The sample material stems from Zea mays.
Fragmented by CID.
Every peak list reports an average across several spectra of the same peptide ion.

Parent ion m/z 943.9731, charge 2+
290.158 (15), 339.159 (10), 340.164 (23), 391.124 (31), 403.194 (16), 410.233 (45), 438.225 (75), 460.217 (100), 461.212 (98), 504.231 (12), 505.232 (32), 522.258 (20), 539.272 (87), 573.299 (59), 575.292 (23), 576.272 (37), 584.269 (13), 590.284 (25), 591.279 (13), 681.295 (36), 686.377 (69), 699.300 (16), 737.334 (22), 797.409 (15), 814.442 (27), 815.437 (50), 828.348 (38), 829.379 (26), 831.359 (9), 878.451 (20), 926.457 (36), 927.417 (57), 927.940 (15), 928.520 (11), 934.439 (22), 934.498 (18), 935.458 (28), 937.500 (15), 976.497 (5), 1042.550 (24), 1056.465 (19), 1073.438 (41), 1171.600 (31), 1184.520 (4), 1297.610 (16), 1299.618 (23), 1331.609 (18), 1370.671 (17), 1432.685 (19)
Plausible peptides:
1. QINVTC[+57.0215]EVQ[+0.9840]QLLGNNR (90%)
2. QINVTC[+57.0215]EVQQ[+0.9840]LLGNNR (5%)
The peaks do not settle the modification site.
PTMs: carbamidomethylation on C6 and deamidation on Q9; Formula: C77H131N25O28S; Calculated monoisotopic mass: 1885.9316 Da; From protein: ATP synthase subunit beta, chloroplastic (atpB, P00827); Taxon: Zea mays
Identified fragments (first sequence):
339.159,b3-17
391.124,internal TC[+57.0215]E
403.194,y3
438.225,b4-17
460.217,y4
539.272,b5-17
573.299,y5
686.377,y6
699.300,b6-17
797.409,y7-17
814.442,y7
828.348,b7-17
927.417,b8-17
935.458,precursor-17^2
1042.550,y9
1056.465,b9-17
1073.438,b9
1171.600,y10
1184.520,b10-17
1297.610,b11-17
1331.609,y11
1432.685,y12